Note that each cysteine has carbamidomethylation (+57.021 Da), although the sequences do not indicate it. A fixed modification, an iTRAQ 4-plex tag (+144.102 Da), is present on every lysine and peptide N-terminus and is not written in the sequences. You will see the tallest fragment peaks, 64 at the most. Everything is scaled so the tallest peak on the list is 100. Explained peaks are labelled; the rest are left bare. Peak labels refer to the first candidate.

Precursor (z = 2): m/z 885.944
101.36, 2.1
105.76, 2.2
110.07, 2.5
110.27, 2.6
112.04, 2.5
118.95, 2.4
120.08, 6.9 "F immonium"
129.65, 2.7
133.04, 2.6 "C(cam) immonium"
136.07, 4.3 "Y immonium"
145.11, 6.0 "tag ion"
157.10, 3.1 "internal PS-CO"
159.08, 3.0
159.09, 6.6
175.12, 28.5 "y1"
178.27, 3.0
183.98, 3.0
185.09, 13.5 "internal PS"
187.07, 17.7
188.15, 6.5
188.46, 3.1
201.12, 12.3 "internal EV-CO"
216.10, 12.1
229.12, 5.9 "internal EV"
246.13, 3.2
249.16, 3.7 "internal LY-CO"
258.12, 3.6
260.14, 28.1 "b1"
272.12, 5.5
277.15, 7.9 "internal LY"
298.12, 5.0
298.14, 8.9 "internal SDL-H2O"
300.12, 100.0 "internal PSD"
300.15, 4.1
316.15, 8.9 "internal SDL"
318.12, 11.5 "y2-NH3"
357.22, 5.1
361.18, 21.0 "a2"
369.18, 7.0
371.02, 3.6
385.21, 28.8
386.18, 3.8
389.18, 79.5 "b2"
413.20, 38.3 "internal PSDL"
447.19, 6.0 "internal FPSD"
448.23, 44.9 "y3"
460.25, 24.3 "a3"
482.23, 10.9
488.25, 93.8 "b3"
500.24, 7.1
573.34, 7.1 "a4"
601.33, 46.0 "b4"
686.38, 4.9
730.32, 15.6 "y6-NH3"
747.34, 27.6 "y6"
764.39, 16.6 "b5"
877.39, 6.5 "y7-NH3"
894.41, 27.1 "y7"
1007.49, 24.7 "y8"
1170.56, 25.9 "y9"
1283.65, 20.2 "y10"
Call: DEVLYLFPSDLCR (prob. 99%)
Elemental formula: C77[13C]3H123N18[15N]O24S
Theoretical neutral mass: 1769.8780 Da
Share of listed intensity explained: 83%
Bonds covered: 9 of 12
Species: Mus musculus
Observed mass: 1769.873 Da
Order not shown by the fragments: P8-D10, L11-C12

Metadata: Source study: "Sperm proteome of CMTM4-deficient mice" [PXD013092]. Sampled organism(s): Mus musculus. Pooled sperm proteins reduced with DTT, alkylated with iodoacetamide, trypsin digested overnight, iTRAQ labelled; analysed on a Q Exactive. Conditions of this sample: material: sperm; itraq mix: Cmtm4 knockout and wild type. Protein digestion was performed with trypsin. Instrument for these spectra: Q Exactive.